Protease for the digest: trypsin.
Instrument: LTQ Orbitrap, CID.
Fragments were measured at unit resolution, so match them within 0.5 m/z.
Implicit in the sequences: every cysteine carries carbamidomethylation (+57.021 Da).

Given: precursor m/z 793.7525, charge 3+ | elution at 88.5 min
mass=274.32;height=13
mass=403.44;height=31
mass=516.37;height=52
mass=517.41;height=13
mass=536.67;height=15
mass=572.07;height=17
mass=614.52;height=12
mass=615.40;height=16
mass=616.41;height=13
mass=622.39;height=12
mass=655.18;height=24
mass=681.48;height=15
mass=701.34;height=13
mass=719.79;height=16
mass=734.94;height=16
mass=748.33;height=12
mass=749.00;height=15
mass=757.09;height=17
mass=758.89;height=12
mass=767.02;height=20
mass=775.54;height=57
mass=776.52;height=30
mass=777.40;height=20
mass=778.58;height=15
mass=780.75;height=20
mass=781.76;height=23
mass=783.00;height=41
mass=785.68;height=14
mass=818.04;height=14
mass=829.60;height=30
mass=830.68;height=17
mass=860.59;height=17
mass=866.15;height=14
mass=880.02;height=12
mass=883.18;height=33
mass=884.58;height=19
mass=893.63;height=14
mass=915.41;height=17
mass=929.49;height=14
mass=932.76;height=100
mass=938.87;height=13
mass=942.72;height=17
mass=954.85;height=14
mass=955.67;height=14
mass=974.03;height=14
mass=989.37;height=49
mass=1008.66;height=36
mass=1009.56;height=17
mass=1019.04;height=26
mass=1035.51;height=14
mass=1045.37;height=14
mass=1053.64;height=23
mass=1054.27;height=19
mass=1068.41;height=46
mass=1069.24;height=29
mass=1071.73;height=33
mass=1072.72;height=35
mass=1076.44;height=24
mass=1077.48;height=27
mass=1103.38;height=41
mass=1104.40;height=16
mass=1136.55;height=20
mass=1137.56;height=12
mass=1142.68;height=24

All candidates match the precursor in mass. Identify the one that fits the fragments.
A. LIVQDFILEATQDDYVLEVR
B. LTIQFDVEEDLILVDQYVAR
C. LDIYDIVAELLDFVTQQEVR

Answer: A, LIVQDFILEATQDDYVLEVR.

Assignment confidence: very strong
Matched peaks:
ion	m/z
y2	274.32
y3	403.44
y4	516.37
y5	615.40
y7	893.63
y8	1008.66
y9	1136.55
y11^2	655.18
y12^2	719.79
y18^2	1077.48
b7	829.60
b8	942.72
b9	1071.73
b10	1142.68
b10^2	572.07
b11^2	622.39
b15^2	883.18
b16^2	932.76
b17^2	989.37
b19^2	1103.38
b18^2 or b9-H2O	1053.64
y4 13C	517.41
b7 13C	830.68
y8 13C	1009.56
y9 13C	1137.56